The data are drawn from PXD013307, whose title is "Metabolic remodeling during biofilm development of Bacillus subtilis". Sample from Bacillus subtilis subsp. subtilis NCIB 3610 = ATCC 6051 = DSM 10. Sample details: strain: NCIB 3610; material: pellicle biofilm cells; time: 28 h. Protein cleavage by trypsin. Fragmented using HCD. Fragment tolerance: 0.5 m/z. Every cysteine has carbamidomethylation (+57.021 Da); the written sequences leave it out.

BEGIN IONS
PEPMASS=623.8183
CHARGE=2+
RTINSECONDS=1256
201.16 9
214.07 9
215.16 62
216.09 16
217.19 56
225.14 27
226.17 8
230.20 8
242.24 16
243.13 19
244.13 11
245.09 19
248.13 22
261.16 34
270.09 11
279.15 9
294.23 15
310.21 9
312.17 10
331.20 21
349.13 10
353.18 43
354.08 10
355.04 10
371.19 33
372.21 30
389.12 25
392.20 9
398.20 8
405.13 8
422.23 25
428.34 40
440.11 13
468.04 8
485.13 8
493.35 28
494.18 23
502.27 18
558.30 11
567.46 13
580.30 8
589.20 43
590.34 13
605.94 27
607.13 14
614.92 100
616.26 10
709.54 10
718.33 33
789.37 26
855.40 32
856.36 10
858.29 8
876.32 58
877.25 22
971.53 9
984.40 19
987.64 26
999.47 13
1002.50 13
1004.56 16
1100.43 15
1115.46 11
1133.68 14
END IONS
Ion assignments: 261.16 [y2 +NK] | 389.12 [y3 +Q] | 502.27 [y4 +I] | 589.20 [y5 +S] | 718.33 [y6 +E] | 789.37 [y7 +A] | 876.32 [y8 +S] | 1004.56 [y9 +Q] | 243.13 [b2 +EL] | 371.19 [b3 +Q] | 1100.43 [b10] | 225.14 [b2-18] | 353.18 [b3-18] | 440.11 [b4-18] | 215.16 [a2] | 614.92 [parent-18^2] | 590.34 [y5 isotope] | 877.25 [y8 isotope]
Top hit: ELQSAESIQNK
How sure: confident, 99%
Modified residues: none; Chemical formula: C51H87N15O21; Calculated monoisotopic mass: 1245.6201 Da; Share of listed intensity explained: 46%; Bonds covered: 9 of 10; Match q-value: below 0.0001; Source protein: Bacillopeptidase F (bpr, P16397); Taxon: Bacillus subtilis; Precursor neutral mass: 1245.622 Da